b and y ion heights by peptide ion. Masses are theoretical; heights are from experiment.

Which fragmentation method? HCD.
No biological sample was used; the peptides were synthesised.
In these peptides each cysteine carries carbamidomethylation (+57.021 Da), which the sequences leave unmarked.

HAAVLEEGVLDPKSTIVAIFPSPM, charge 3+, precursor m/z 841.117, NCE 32
150.058 1 y1
209.103 10 b2
247.111 100 y2
280.140 5 b3
334.143 11 y3
379.209 11 b4
431.196 21 y4
492.293 8 b5
578.264 11 y5
621.336 7 b6
750.378 8 b7
774.407 2 b15^2+
807.400 5 b8
830.949 4 b16^2+
857.976 1 y16^2+
880.483 3 b17^2+
906.468 13 b9
916.002 5 b18^2+
972.544 3 b19^2+
1019.552 11 b10
1134.579 29 b11

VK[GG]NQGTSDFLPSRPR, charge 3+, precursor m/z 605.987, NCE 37
175.119 18 y1
272.172 17 y2
306.682 22 y5^2+
342.214 7 b2
363.224 4 y6^2+
436.759 60 y7^2+
456.257 9 b3
494.272 4 y8^2+
537.788 7 y9^2+
588.312 13 y10^2+
612.358 53 y5
616.823 51 y11^2+
651.328 3 b11^2+
680.852 32 y12^2+
725.442 7 y6
737.873 100 y13^2+
858.942 20 y14^2+
872.510 17 y7
987.537 5 y8
1232.638 6 y11

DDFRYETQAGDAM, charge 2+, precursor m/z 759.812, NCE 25
150.058 52 y1
221.095 80 y2
231.061 8 b2
336.122 6 y3
393.144 14 y4
464.181 34 y5
528.225 30 b8^2+
534.231 22 b4
563.744 53 b9^2+
592.240 25 y6
649.768 60 b11^2+
685.286 39 b12^2+
693.287 12 y7
697.294 12 b5
826.337 67 b6
927.384 39 b7
1055.443 100 b8
1126.480 69 b9
1141.494 3 y10
1183.501 24 b10
1298.528 65 b11
1369.566 22 b12

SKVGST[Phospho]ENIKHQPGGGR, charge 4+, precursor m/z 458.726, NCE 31
175.119 6 y1
216.134 29 b2
222.122 34 y5^2+
286.151 2 y6^2+
289.162 7 y3
315.203 9 b3
346.183 33 y4
354.680 9 y7^2+
355.197 2 y10^3+
372.224 4 b4
398.211 2 y11^3+
418.728 11 y8^2+
443.236 100 y5
475.270 7 y9^2+
506.567 3 y14^3+
532.291 15 y10^2+
539.590 2 y15^3+
571.295 13 y6
596.813 9 y11^2+
631.300 2 b11^2+
708.354 14 y7
836.449 4 y8